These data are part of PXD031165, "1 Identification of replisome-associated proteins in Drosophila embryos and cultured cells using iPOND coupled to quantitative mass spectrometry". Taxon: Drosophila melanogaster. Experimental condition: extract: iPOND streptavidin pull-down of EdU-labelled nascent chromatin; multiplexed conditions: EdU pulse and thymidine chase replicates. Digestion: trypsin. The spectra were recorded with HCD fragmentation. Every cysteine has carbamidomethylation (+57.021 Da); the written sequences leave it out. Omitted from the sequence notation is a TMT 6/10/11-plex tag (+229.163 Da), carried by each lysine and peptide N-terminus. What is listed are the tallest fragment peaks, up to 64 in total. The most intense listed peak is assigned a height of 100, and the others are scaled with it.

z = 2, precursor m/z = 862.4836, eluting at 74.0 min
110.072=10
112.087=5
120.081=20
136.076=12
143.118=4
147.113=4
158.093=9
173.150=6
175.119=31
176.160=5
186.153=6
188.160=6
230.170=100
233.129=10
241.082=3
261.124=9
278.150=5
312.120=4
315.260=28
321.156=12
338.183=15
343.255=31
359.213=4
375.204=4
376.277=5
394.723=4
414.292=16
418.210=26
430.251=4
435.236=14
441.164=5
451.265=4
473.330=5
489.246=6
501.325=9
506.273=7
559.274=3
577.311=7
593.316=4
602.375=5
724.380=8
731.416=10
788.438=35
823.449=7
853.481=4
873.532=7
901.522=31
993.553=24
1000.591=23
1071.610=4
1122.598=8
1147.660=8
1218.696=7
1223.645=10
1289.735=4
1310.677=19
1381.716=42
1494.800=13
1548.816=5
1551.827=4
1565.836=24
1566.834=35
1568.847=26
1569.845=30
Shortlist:
1. IASTEGIVFAAPYR (secure)
Chemical formula: C77[13C]4H127N18[15N]O22
Calculated monoisotopic mass: 1722.9508 Da
Explained intensity: 73%
Backbone bonds with an ion: 13 of 13
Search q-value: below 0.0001
Residues the ladder does not order: none
Peak assignments: 175.119 (y1), 338.183 (y2), 435.236 (y3), 506.273 (y4), 577.311 (y5), 724.380 (y6), 823.449 (y7), 993.553 (y9), 1122.598 (y10), 1223.645 (y11), 1310.677 (y12), 1381.716 (y13), 343.255 (b1), 414.292 (b2), 501.325 (b3), 602.375 (b4), 731.416 (b5), 788.438 (b6), 901.522 (b7), 1000.591 (b8), 1147.660 (b9), 1218.696 (b10), 1289.735 (b11), 158.093 (y1-NH3), 321.156 (y2-NH3), 418.210 (y3-NH3), 489.246 (y4-NH3), 315.260 (a1), 473.330 (a3), 873.532 (a7), 853.481 (p-H2O 2+), 233.129 (int. PY-CO), 261.124 (int. PY), 112.087 (immonium R-NH3), 120.081 (immonium F), 136.076 (immonium Y), 230.170 (tag ion)